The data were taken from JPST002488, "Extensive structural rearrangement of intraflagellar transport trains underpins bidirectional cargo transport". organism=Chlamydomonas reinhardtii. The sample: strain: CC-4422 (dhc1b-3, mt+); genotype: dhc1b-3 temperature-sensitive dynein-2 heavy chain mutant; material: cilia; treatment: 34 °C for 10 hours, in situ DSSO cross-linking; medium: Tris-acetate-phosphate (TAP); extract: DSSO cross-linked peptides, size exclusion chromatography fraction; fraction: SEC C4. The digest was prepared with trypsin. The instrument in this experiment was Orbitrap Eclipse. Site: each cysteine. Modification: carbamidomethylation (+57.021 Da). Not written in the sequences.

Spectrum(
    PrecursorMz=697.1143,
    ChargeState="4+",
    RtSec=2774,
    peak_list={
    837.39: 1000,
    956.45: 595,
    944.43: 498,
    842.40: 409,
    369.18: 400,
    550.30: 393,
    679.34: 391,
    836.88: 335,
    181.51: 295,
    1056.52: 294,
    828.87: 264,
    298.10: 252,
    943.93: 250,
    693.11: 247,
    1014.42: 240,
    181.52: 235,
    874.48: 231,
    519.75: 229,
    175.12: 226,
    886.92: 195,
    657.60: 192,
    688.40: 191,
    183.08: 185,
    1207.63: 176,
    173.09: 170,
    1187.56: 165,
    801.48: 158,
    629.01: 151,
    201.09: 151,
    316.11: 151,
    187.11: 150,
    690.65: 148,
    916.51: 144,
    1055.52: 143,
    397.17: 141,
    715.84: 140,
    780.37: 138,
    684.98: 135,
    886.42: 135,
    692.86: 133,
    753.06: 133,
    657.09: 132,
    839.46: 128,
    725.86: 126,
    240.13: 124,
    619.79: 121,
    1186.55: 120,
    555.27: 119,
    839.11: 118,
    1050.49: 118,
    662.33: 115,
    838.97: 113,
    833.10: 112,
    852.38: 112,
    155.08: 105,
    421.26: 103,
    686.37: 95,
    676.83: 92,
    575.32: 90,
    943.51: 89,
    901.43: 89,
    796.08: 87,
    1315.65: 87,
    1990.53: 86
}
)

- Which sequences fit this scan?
  AAEKEAETAHAELVKYQDLLQQTAK (prob. 98%)

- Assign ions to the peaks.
  693.11 (p-17(4+) isotope), 874.48 (y15(2+)), 519.75 (b10(2+)), 688.40 (y6), 1207.63 (y10), 801.48 (y7), 629.01 (y16(3+)), 916.51 (y8), 692.86 (p-17(4+)), 753.06 (y20(3+)), 839.46 (y14(2+) isotope), 725.86 (b14(2+)), 619.79 (b12(2+)), 555.27 (b11(2+)), 662.33 (b18(3+)), 838.97 (y14(2+)), 686.37 (y18(3+)), 575.32 (y5), 901.43 (b9), 796.08 (y21(3+))
Further peaks fit a co-eluting peptide: EADVNEDKMVNYEEFVR, charge 3, m/z 696.32; its peaks: 175.12 (y1), 201.09 (b2), 316.11 (b3), 421.26 (y3), 550.30 (y4), 679.34 (y5), 842.40 (y6), 956.45 (y7), 1055.52 (y8), 1186.55 (y9)